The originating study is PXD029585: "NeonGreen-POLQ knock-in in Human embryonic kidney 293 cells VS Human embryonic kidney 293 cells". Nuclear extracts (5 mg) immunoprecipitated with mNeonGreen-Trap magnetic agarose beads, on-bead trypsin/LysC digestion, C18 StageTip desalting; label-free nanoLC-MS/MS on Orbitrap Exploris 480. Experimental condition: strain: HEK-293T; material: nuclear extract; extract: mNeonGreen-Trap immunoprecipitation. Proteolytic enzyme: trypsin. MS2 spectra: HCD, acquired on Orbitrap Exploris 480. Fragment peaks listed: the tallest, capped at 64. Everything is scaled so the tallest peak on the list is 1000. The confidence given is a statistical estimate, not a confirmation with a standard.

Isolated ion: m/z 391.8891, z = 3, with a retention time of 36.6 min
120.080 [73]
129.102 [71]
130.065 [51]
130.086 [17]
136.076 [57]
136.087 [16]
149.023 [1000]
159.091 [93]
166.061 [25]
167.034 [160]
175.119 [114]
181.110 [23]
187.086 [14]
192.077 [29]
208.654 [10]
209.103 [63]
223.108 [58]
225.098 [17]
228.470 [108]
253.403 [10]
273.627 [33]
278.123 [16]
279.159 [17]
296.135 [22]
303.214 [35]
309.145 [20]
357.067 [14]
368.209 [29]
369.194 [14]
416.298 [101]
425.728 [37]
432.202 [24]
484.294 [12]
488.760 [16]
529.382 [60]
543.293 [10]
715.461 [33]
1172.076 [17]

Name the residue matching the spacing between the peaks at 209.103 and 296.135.
Subtraction gives 87.032, which matches the residue mass of serine (S) (87.032).

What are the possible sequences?
AHSYWLLKR (prob. 99%)

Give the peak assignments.
175.119 -> y1, 416.298 -> y3, 159.091 -> immonium W, 209.103 -> b2, 529.382 -> y4, 136.076 -> immonium Y, 303.214 -> y2, 715.461 -> y5, 368.209 -> y8+++, 181.110 -> a2, 296.135 -> b3, 278.123 -> b3-H2O, 543.293 -> y8-NH3++, 208.654 -> y3++